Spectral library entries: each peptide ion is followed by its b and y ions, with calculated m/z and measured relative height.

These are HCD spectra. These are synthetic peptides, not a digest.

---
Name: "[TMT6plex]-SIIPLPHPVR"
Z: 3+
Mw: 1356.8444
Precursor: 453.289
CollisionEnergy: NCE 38
peaks:
- mz: 175.119
  intensity: 190
  label: "y_1"
- mz: 254.653
  intensity: 90
  label: "y_4^2"
- mz: 274.187
  intensity: 20
  label: "y_2"
- mz: 303.180
  intensity: 90
  label: "y_5^2"
- mz: 317.202
  intensity: 120
  label: "b_1"
- mz: 371.240
  intensity: 579
  label: "y_3"
- mz: 430.286
  intensity: 619
  label: "b_2"
- mz: 508.299
  intensity: 130
  label: "y_4"
- mz: 543.370
  intensity: 999
  label: "b_3"
- mz: 605.352
  intensity: 490
  label: "y_5"
- mz: 640.423
  intensity: 30
  label: "b_4"
- mz: 718.436
  intensity: 20
  label: "y_6"
- mz: 753.507
  intensity: 90
  label: "b_5"
- mz: 815.489
  intensity: 50
  label: "y_7"

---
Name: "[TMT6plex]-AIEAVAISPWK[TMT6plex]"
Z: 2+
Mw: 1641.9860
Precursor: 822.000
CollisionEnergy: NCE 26
peaks:
- mz: 301.207
  intensity: 340
  label: "b_1"
- mz: 376.276
  intensity: 320
  label: "y_1"
- mz: 414.291
  intensity: 370
  label: "b_2"
- mz: 543.334
  intensity: 440
  label: "b_3"
- mz: 562.355
  intensity: 50
  label: "y_2"
- mz: 614.371
  intensity: 450
  label: "b_4"
- mz: 659.408
  intensity: 939
  label: "y_3"
- mz: 713.440
  intensity: 669
  label: "b_5"
- mz: 746.440
  intensity: 999
  label: "y_4"
- mz: 784.477
  intensity: 659
  label: "b_6"
- mz: 859.524
  intensity: 350
  label: "y_5"
- mz: 897.561
  intensity: 639
  label: "b_7"
- mz: 930.561
  intensity: 470
  label: "y_6"
- mz: 984.593
  intensity: 430
  label: "b_8"
- mz: 1029.629
  intensity: 170
  label: "y_7"
- mz: 1100.667
  intensity: 180
  label: "y_8"
- mz: 1229.709
  intensity: 160
  label: "y_9"
- mz: 1342.793
  intensity: 90
  label: "y_10"

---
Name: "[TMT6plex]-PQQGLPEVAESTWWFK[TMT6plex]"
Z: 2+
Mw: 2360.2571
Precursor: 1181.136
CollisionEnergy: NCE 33
peaks:
- mz: 376.276
  intensity: 809
  label: "y_1"
- mz: 455.282
  intensity: 210
  label: "b_2"
- mz: 523.344
  intensity: 529
  label: "y_2"
- mz: 583.340
  intensity: 370
  label: "b_3"
- mz: 640.362
  intensity: 480
  label: "b_4"
- mz: 709.423
  intensity: 480
  label: "y_3"
- mz: 753.446
  intensity: 999
  label: "b_5"
- mz: 850.498
  intensity: 60
  label: "b_6"
- mz: 895.503
  intensity: 170
  label: "y_4"
- mz: 979.541
  intensity: 170
  label: "b_7"
- mz: 996.550
  intensity: 70
  label: "y_5"
- mz: 1078.609
  intensity: 190
  label: "b_8"
- mz: 1083.583
  intensity: 170
  label: "y_6"
- mz: 1149.646
  intensity: 789
  label: "b_9"
- mz: 1212.625
  intensity: 80
  label: "y_7"
- mz: 1278.689
  intensity: 60
  label: "b_10"
- mz: 1283.662
  intensity: 100
  label: "y_8"
- mz: 1608.826
  intensity: 160
  label: "y_11"

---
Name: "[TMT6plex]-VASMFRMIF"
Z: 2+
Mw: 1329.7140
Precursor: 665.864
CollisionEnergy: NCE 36
peaks:
- mz: 166.086
  intensity: 110
  label: "y_1"
- mz: 279.170
  intensity: 120
  label: "y_2"
- mz: 329.239
  intensity: 639
  label: "b_1"
- mz: 400.276
  intensity: 290
  label: "b_2"
- mz: 461.263
  intensity: 999
  label: "b_6^2"
- mz: 487.308
  intensity: 260
  label: "b_3"
- mz: 526.783
  intensity: 420
  label: "b_7^2"
- mz: 583.325
  intensity: 370
  label: "b_8^2"
- mz: 618.348
  intensity: 819
  label: "b_4"
- mz: 713.380
  intensity: 70
  label: "y_5"
- mz: 765.417
  intensity: 270
  label: "b_5"
- mz: 931.453
  intensity: 180
  label: "y_7"
- mz: 1002.490
  intensity: 569
  label: "y_8"

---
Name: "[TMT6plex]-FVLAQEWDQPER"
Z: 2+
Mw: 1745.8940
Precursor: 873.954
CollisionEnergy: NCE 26
peaks:
- mz: 175.119
  intensity: 180
  label: "y_1"
- mz: 377.239
  intensity: 210
  label: "b_1"
- mz: 401.214
  intensity: 180
  label: "y_3"
- mz: 476.307
  intensity: 270
  label: "b_2"
- mz: 529.273
  intensity: 999
  label: "y_4"
- mz: 589.391
  intensity: 180
  label: "b_3"
- mz: 644.300
  intensity: 30
  label: "y_5"
- mz: 660.428
  intensity: 140
  label: "b_4"
- mz: 788.487
  intensity: 100
  label: "b_5"
- mz: 830.379
  intensity: 120
  label: "y_6"
- mz: 917.529
  intensity: 180
  label: "b_6"
- mz: 959.422
  intensity: 60
  label: "y_7"
- mz: 1087.480
  intensity: 80
  label: "y_8"
- mz: 1103.609
  intensity: 40
  label: "b_7"
- mz: 1158.517
  intensity: 140
  label: "y_9"
- mz: 1218.636
  intensity: 699
  label: "b_8"
- mz: 1271.601
  intensity: 190
  label: "y_10"
- mz: 1346.694
  intensity: 160
  label: "b_9"
- mz: 1370.670
  intensity: 150
  label: "y_11"
- mz: 1572.790
  intensity: 70
  label: "b_11"

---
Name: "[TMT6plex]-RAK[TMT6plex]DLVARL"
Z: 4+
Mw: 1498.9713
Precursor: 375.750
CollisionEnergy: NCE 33
peaks:
- mz: 193.639
  intensity: 20
  label: "b_1^2"
- mz: 272.194
  intensity: 20
  label: "b_3^3"
- mz: 310.536
  intensity: 999
  label: "b_4^3"
- mz: 348.231
  intensity: 60
  label: "b_5^3"
- mz: 348.564
  intensity: 20
  label: "y_7^3"
- mz: 359.240
  intensity: 120
  label: "y_3"
- mz: 381.253
  intensity: 40
  label: "b_6^3"
- mz: 404.932
  intensity: 40
  label: "b_7^3"
- mz: 407.787
  intensity: 20
  label: "b_3^2"
- mz: 458.309
  intensity: 280
  label: "y_4"
- mz: 465.300
  intensity: 10
  label: "b_4^2"
- mz: 557.861
  intensity: 20
  label: "y_8^2"
- mz: 571.393
  intensity: 260
  label: "y_5"
- mz: 686.420
  intensity: 20
  label: "y_6"

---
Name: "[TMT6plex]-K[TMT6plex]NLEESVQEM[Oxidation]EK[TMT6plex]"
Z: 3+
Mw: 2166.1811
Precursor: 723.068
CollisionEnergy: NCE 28
peaks:
- mz: 326.681
  intensity: 30
  label: "y_3^2"
- mz: 351.239
  intensity: 80
  label: "b_2^2"
- mz: 376.276
  intensity: 300
  label: "y_1"
- mz: 391.202
  intensity: 40
  label: "y_4^2"
- mz: 407.781
  intensity: 170
  label: "b_3^2"
- mz: 455.231
  intensity: 90
  label: "y_5^2"
- mz: 472.302
  intensity: 430
  label: "b_4^2"
- mz: 504.765
  intensity: 40
  label: "y_6^2"
- mz: 505.318
  intensity: 240
  label: "y_2"
- mz: 536.824
  intensity: 529
  label: "b_5^2"
- mz: 580.340
  intensity: 789
  label: "b_6^2"
- mz: 629.874
  intensity: 979
  label: "b_7^2"
- mz: 652.354
  intensity: 270
  label: "y_3"
- mz: 693.903
  intensity: 999
  label: "b_8^2"
- mz: 758.425
  intensity: 679
  label: "b_9^2"
- mz: 781.396
  intensity: 320
  label: "y_4"
- mz: 831.942
  intensity: 170
  label: "b_10^2"
- mz: 896.464
  intensity: 110
  label: "b_11^2"
- mz: 909.455
  intensity: 270
  label: "y_5"
- mz: 943.598
  intensity: 30
  label: "b_4"
- mz: 1072.640
  intensity: 50
  label: "b_5"
- mz: 1095.555
  intensity: 50
  label: "y_7"
- mz: 1159.672
  intensity: 60
  label: "b_6"
- mz: 1258.741
  intensity: 90
  label: "b_7"

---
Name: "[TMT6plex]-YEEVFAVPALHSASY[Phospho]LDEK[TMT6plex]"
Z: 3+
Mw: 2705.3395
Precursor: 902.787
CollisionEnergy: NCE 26
peaks:
- mz: 376.276
  intensity: 220
  label: "y_1"
- mz: 505.318
  intensity: 280
  label: "y_2"
- mz: 651.319
  intensity: 100
  label: "b_3"
- mz: 679.813
  intensity: 330
  label: "y_9^2"
- mz: 733.429
  intensity: 120
  label: "y_4"
- mz: 736.355
  intensity: 160
  label: "y_10^2"
- mz: 743.401
  intensity: 310
  label: "b_11^2"
- mz: 750.387
  intensity: 160
  label: "b_4"
- mz: 786.917
  intensity: 300
  label: "b_12^2"
- mz: 820.400
  intensity: 799
  label: "y_12^2"
- mz: 822.435
  intensity: 230
  label: "b_13^2"
- mz: 897.456
  intensity: 999
  label: "b_5"
- mz: 968.493
  intensity: 220
  label: "b_6"
- mz: 976.459
  intensity: 150
  label: "y_5"
- mz: 978.987
  intensity: 130
  label: "y_15^2"
- mz: 1063.491
  intensity: 310
  label: "y_6"
- mz: 1067.561
  intensity: 579
  label: "b_7"
- mz: 1101.521
  intensity: 220
  label: "b_17^2"
- mz: 1134.528
  intensity: 160
  label: "y_7"
- mz: 1221.560
  intensity: 440
  label: "y_8"
- mz: 1348.735
  intensity: 150
  label: "b_10"
- mz: 1358.619
  intensity: 110
  label: "y_9"

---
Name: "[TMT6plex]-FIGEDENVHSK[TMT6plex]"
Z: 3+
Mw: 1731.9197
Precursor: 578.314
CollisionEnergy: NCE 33
peaks:
- mz: 300.687
  intensity: 729
  label: "y_3^2"
- mz: 350.221
  intensity: 110
  label: "y_4^2"
- mz: 376.276
  intensity: 240
  label: "y_1"
- mz: 377.239
  intensity: 80
  label: "b_1"
- mz: 407.243
  intensity: 90
  label: "y_5^2"
- mz: 463.308
  intensity: 999
  label: "y_2"
- mz: 471.764
  intensity: 150
  label: "y_6^2"
- mz: 490.323
  intensity: 130
  label: "b_2"
- mz: 529.277
  intensity: 50
  label: "y_7^2"
- mz: 547.344
  intensity: 40
  label: "b_3"
- mz: 600.367
  intensity: 789
  label: "y_3"
- mz: 622.309
  intensity: 70
  label: "y_9^2"
- mz: 635.817
  intensity: 120
  label: "b_9^2"
- mz: 676.387
  intensity: 150
  label: "b_4"
- mz: 678.852
  intensity: 50
  label: "y_10^2"
- mz: 679.333
  intensity: 80
  label: "b_10^2"
- mz: 699.435
  intensity: 50
  label: "y_4"
- mz: 791.414
  intensity: 320
  label: "b_5"
- mz: 813.478
  intensity: 20
  label: "y_5"
- mz: 920.456
  intensity: 220
  label: "b_6"
- mz: 1034.499
  intensity: 350
  label: "b_7"
- mz: 1133.568
  intensity: 190
  label: "b_8"

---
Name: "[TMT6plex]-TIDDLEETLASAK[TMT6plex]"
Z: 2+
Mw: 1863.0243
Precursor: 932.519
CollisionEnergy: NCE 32
peaks:
- mz: 331.218
  intensity: 370
  label: "b_1"
- mz: 376.276
  intensity: 490
  label: "y_1"
- mz: 444.302
  intensity: 250
  label: "b_2"
- mz: 447.313
  intensity: 300
  label: "y_2"
- mz: 534.345
  intensity: 559
  label: "y_3"
- mz: 559.329
  intensity: 779
  label: "b_3"
- mz: 605.382
  intensity: 460
  label: "y_4"
- mz: 674.356
  intensity: 999
  label: "b_4"
- mz: 718.466
  intensity: 220
  label: "y_5"
- mz: 787.440
  intensity: 230
  label: "b_5"
- mz: 819.514
  intensity: 320
  label: "y_6"
- mz: 916.482
  intensity: 350
  label: "b_6"
- mz: 948.556
  intensity: 270
  label: "y_7"
- mz: 1045.525
  intensity: 290
  label: "b_7"
- mz: 1077.599
  intensity: 200
  label: "y_8"
- mz: 1146.573
  intensity: 220
  label: "b_8"
- mz: 1190.683
  intensity: 450
  label: "y_9"
- mz: 1259.657
  intensity: 160
  label: "b_9"
- mz: 1305.710
  intensity: 320
  label: "y_10"
- mz: 1330.694
  intensity: 220
  label: "b_10"
- mz: 1417.726
  intensity: 100
  label: "b_11"
- mz: 1420.737
  intensity: 160
  label: "y_11"
- mz: 1488.763
  intensity: 40
  label: "b_12"
- mz: 1533.821
  intensity: 110
  label: "y_12"

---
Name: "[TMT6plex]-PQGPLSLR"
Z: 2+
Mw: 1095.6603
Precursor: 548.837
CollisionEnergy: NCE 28
peaks:
- mz: 175.119
  intensity: 999
  label: "y_1"
- mz: 288.203
  intensity: 60
  label: "y_2"
- mz: 455.282
  intensity: 240
  label: "b_2"
- mz: 512.303
  intensity: 160
  label: "b_3"
- mz: 585.372
  intensity: 80
  label: "y_5"
- mz: 642.393
  intensity: 230
  label: "y_6"
- mz: 722.440
  intensity: 400
  label: "b_5"
- mz: 770.452
  intensity: 90
  label: "y_7"
- mz: 809.472
  intensity: 460
  label: "b_6"
- mz: 922.556
  intensity: 470
  label: "b_7"

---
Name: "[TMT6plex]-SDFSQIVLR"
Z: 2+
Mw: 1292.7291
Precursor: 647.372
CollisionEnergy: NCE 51
peaks:
- mz: 175.119
  intensity: 679
  label: "y_1"
- mz: 288.203
  intensity: 90
  label: "y_2"
- mz: 317.202
  intensity: 130
  label: "b_1"
- mz: 387.271
  intensity: 50
  label: "y_3"
- mz: 432.229
  intensity: 999
  label: "b_2"
- mz: 500.355
  intensity: 40
  label: "y_4"
- mz: 579.298
  intensity: 440
  label: "b_3"
- mz: 628.414
  intensity: 20
  label: "y_5"
- mz: 666.330
  intensity: 380
  label: "b_4"
- mz: 715.446
  intensity: 20
  label: "y_6"
- mz: 794.388
  intensity: 250
  label: "b_5"
- mz: 862.515
  intensity: 50
  label: "y_7"
- mz: 907.472
  intensity: 10
  label: "b_6"

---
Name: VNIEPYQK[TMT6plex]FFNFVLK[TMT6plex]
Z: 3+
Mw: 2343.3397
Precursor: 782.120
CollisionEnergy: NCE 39
peaks:
- mz: 214.119
  intensity: 999
  label: "b_2"
- mz: 327.203
  intensity: 180
  label: "b_3"
- mz: 376.276
  intensity: 659
  label: "y_1"
- mz: 489.360
  intensity: 599
  label: "y_2"
- mz: 588.428
  intensity: 280
  label: "y_3"
- mz: 735.497
  intensity: 200
  label: "y_4"
- mz: 815.000
  intensity: 120
  label: "y_9^2"
- mz: 849.540
  intensity: 180
  label: "y_5"
- mz: 896.532
  intensity: 90
  label: "y_10^2"
- mz: 945.058
  intensity: 609
  label: "y_11^2"
- mz: 996.608
  intensity: 100
  label: "y_6"
- mz: 1009.579
  intensity: 60
  label: "y_12^2"
- mz: 1143.676
  intensity: 60
  label: "y_7"